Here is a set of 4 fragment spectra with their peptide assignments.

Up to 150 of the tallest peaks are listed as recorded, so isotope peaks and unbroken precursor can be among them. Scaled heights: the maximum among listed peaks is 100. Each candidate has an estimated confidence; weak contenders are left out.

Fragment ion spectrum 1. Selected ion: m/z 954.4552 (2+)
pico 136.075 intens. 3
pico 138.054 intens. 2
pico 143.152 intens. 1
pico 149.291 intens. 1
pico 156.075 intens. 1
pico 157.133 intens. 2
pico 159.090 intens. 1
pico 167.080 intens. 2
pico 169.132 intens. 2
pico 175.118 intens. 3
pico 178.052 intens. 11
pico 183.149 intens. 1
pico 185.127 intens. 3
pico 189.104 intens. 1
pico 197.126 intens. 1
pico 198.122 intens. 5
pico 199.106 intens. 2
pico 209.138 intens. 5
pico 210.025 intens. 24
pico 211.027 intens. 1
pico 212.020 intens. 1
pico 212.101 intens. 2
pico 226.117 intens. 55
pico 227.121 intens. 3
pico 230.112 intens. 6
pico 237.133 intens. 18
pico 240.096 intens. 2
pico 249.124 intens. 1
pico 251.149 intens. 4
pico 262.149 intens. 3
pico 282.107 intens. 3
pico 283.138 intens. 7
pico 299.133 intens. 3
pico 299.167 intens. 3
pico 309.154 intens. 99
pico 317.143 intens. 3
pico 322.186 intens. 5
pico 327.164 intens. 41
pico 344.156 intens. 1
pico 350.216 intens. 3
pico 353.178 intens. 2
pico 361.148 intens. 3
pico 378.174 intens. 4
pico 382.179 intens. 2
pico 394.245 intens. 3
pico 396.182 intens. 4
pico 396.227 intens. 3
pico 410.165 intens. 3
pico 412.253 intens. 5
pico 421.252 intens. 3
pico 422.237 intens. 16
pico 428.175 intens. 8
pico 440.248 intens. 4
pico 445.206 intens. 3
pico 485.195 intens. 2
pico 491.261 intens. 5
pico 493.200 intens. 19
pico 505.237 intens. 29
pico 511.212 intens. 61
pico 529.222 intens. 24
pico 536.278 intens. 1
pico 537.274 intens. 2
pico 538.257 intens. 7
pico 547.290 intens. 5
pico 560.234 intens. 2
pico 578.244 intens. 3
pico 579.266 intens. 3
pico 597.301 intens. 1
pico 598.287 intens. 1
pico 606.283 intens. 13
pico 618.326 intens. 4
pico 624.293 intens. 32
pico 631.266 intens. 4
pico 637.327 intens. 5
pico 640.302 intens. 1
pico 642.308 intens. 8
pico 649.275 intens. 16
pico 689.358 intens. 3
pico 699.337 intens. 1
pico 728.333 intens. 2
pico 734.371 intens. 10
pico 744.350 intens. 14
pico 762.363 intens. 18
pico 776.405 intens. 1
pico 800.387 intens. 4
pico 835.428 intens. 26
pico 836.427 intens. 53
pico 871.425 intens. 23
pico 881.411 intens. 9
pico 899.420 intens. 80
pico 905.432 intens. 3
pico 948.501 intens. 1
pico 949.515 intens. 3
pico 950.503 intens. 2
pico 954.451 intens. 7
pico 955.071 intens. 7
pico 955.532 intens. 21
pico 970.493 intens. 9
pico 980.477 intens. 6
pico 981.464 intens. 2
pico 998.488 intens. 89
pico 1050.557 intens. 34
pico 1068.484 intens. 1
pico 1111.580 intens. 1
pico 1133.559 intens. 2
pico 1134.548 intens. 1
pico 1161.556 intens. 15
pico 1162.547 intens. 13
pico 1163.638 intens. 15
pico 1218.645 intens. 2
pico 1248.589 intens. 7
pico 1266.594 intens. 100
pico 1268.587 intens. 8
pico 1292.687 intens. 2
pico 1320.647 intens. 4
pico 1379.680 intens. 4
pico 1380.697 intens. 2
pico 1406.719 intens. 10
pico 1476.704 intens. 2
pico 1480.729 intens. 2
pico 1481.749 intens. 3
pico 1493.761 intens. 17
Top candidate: DSPQTIPTYTDALHVYS
Probability correct: 0.90
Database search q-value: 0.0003
Labelled peaks: {"505.237": "y4", "618.326": "y5", "689.358": "y6", "905.432": "y8", "1068.484": "y9", "1266.594": "y11", "1379.680": "y12", "1480.729": "y13", "428.175": "b4", "529.222": "b5", "642.308": "b6", "1248.589": "y11-H2O", "282.107": "b3-H2O", "410.165": "b4-H2O", "511.212": "b5-H2O", "624.293": "b6-H2O", "954.451": "parent++", "309.154": "int. PQT-H2O", "322.186": "int. ALH", "327.164": "int. PQT", "350.216": "int. LHV", "421.252": "int. ALHV", "440.248": "int. PQTI", "578.244": "int. PTYTD", "649.275": "int. PTYTDA", "136.075": "Y immonium"}

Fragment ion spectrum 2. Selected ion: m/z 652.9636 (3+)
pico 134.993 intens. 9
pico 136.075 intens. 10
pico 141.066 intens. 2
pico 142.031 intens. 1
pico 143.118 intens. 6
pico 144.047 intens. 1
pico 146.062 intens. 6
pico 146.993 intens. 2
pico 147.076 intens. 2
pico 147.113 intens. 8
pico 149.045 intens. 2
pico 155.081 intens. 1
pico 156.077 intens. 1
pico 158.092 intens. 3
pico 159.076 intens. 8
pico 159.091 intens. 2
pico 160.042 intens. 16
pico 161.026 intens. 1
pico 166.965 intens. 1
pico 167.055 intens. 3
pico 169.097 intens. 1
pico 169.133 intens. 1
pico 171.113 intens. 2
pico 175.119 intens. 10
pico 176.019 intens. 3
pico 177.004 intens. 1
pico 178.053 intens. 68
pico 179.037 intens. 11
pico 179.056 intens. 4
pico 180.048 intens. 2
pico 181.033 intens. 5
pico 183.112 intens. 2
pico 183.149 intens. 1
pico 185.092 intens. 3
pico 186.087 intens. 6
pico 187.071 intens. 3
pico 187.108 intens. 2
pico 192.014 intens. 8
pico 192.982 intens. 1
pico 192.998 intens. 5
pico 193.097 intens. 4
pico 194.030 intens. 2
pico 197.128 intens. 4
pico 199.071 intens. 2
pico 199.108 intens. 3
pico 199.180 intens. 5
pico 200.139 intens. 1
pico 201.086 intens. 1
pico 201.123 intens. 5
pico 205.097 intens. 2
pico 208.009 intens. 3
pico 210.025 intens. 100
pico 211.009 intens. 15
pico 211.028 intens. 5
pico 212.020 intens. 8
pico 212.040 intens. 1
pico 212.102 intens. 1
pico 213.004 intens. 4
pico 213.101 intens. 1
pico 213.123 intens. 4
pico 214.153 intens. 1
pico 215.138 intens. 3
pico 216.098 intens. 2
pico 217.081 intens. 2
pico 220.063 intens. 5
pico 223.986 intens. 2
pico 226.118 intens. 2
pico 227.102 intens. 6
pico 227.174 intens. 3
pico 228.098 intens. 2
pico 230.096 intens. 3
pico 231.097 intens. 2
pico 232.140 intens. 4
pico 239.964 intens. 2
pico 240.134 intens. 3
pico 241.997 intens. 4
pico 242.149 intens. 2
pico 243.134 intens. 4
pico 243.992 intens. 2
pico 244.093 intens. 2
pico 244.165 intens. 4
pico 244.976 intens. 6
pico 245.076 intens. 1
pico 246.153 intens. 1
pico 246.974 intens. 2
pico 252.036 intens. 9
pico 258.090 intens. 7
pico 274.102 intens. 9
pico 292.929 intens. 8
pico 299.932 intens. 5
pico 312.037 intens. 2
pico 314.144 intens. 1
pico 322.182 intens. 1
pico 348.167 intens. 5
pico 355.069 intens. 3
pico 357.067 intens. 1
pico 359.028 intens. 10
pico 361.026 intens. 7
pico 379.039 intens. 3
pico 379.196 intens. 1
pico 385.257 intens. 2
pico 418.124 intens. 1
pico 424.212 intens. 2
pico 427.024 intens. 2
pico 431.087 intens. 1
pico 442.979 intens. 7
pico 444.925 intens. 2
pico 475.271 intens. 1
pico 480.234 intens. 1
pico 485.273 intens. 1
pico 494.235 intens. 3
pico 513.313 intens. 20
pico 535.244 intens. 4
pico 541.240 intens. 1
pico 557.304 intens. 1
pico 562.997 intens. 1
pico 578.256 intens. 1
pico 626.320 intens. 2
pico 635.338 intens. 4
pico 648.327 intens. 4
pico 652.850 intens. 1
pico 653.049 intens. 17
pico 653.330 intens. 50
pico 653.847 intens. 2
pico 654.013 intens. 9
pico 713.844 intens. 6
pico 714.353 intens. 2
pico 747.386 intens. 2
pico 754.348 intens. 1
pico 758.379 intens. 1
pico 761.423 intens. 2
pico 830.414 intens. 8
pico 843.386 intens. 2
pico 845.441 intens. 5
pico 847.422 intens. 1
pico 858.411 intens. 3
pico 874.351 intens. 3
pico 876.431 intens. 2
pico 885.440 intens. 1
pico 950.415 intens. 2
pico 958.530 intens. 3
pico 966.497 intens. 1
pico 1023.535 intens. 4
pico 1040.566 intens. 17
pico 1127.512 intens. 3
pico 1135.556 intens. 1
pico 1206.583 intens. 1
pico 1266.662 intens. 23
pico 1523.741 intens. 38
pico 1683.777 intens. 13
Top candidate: GTDC[Carbamidomethyl]PC[Carbamidomethyl]PEPELC[Carbamidomethyl]RPIR
Probability correct: 0.99
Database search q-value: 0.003
Labelled peaks: {"175.119": "y1", "385.257": "y3", "1040.566": "y8", "1266.662": "y10", "713.844": "y11++", "1523.741": "y12", "1683.777": "y13", "950.415": "y15++", "159.076": "b2", "274.102": "b3", "158.092": "y1-NH3", "1023.535": "y8-NH3", "141.066": "b2-H2O"}

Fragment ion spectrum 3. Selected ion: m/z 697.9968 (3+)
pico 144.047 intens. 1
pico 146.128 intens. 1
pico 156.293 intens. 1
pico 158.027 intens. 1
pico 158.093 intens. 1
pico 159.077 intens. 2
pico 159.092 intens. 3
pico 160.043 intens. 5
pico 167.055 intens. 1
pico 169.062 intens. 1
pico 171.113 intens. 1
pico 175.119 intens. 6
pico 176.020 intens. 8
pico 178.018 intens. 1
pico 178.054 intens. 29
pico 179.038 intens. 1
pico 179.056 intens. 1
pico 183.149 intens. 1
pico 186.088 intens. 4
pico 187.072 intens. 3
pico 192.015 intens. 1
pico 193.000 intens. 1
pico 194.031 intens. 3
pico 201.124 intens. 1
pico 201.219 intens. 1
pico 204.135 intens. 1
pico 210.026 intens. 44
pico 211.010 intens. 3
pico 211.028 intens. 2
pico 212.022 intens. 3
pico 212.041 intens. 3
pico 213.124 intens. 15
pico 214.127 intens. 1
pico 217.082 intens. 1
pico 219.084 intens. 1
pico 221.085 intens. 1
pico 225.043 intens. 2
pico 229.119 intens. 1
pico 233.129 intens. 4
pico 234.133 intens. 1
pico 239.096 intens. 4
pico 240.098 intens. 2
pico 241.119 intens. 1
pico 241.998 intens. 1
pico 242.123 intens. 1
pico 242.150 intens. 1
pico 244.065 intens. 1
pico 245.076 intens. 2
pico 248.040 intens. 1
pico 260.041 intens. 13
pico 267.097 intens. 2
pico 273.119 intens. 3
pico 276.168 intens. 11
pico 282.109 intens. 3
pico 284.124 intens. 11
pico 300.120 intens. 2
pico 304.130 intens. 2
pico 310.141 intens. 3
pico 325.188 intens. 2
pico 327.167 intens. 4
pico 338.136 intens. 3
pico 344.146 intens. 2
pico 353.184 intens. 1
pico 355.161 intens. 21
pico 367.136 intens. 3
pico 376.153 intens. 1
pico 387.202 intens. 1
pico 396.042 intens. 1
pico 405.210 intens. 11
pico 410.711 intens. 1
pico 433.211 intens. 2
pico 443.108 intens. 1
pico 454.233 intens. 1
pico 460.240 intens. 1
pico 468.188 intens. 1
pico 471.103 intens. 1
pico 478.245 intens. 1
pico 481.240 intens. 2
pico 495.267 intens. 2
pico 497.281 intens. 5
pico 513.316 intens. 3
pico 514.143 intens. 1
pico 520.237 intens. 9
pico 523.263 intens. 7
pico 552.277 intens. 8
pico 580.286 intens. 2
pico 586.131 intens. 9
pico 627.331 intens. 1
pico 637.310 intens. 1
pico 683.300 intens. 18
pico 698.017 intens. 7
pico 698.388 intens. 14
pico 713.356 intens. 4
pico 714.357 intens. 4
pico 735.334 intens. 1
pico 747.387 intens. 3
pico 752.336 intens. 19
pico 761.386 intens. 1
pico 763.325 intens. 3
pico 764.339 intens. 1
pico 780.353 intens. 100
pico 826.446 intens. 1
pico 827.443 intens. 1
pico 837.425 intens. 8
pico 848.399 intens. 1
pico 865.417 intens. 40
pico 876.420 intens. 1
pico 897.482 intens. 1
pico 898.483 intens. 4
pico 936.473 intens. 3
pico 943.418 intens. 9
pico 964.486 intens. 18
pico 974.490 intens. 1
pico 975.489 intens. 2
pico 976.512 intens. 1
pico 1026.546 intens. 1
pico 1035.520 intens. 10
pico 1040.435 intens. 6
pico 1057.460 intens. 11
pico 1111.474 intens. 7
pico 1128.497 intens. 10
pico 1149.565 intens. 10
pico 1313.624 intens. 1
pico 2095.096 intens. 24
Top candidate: SANLHGGDLVANYPYDETR
Probability correct: 0.99
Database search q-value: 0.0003
Labelled peaks: {"175.119": "y1", "276.168": "y2", "405.210": "y3", "520.237": "y4", "683.300": "y5", "780.353": "y6", "943.418": "y7", "1057.460": "y8", "1128.497": "y9", "159.077": "b2", "273.119": "b3", "523.263": "b5", "580.286": "b6", "637.310": "b7", "752.336": "b8", "865.417": "b9", "433.211": "b9++", "964.486": "b10", "1035.520": "b11", "1149.565": "b12", "158.093": "y1-NH3", "387.202": "y3-H2O", "763.325": "y6-NH3", "1040.435": "y8-NH3", "1111.474": "y9-NH3", "495.267": "a5", "837.425": "a9", "171.113": "int. VA", "186.088": "int. AN", "201.124": "int. DL-CO", "217.082": "int. DE-CO", "229.119": "int. DL", "245.076": "int. DE", "367.136": "int. HGGD", "376.153": "int. PYD"}

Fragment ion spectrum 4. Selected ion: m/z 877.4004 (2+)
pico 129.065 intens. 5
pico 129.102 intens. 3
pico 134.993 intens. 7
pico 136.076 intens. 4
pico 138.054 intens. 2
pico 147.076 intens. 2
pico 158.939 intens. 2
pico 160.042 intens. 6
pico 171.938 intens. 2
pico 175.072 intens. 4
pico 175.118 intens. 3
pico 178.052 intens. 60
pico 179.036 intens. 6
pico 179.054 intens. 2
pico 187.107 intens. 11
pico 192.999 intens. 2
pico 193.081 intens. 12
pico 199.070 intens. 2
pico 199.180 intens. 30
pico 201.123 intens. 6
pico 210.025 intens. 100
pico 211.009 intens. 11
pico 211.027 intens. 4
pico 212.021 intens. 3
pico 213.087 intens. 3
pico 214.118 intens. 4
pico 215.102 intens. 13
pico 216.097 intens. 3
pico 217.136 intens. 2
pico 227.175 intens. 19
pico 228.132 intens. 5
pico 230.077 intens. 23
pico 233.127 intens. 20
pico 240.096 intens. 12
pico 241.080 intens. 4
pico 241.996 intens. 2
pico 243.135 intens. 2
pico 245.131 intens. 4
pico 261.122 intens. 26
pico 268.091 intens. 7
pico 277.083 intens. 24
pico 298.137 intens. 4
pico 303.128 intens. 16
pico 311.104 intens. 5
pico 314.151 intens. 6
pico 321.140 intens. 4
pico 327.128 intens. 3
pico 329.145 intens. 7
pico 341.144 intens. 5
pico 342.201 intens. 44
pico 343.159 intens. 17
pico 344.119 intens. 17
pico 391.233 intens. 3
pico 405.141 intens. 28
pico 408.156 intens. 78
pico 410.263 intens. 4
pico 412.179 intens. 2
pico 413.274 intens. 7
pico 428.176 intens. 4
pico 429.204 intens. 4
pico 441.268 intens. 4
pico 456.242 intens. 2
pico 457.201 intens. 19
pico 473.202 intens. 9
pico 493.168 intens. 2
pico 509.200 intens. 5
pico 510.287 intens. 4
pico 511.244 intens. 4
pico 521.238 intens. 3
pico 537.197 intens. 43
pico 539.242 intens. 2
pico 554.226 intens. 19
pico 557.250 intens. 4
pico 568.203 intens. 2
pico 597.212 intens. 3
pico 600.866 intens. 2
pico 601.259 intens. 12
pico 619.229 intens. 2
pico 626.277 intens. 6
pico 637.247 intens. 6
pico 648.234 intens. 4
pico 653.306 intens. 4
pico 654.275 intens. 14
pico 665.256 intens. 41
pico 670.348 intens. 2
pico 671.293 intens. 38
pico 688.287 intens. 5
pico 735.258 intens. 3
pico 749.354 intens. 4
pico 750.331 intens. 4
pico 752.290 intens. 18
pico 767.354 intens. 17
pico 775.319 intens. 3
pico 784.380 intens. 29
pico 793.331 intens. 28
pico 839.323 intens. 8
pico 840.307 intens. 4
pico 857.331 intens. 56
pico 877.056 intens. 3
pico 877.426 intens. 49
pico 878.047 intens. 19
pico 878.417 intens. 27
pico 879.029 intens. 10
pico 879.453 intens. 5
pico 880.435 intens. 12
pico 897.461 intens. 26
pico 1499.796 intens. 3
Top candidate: ILDVNDNIPYM[Oxidation]EQSS
Probability correct: 0.99
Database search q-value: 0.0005
Labelled peaks: {"193.081": "y2", "321.140": "y3", "597.212": "y5", "857.331": "y7", "227.175": "b2", "342.201": "b3", "441.268": "b4", "784.380": "b7", "897.461": "b8", "175.072": "y2-H2O", "303.128": "y3-H2O", "793.331": "y7-CH4SO", "839.323": "y7-H2O", "840.307": "y7-NH3", "653.306": "b6-NH3", "767.354": "b7-NH3", "879.453": "b8-H2O", "880.435": "b8-NH3", "199.180": "a2", "413.274": "a4", "329.145": "int. DVN", "343.159": "int. DNI", "344.119": "int. NDN", "405.141": "int. M[Oxidation]EQ", "408.156": "int. PYM[Oxidation]", "457.201": "int. NDNI", "521.238": "int. IPYM[Oxidation]", "537.197": "int. PYM[Oxidation]E", "568.203": "int. YM[Oxidation]EQ", "665.256": "int. PYM[Oxidation]EQ", "752.290": "int. PYM[Oxidation]EQS", "136.076": "Y immonium"}

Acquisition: Organism(s): Homo sapiens. Cleavage enzyme: trypsin. The experiment used Q Exactive Plus as its mass spectrometer. Note that fragments of known charge are reported as if singly charged.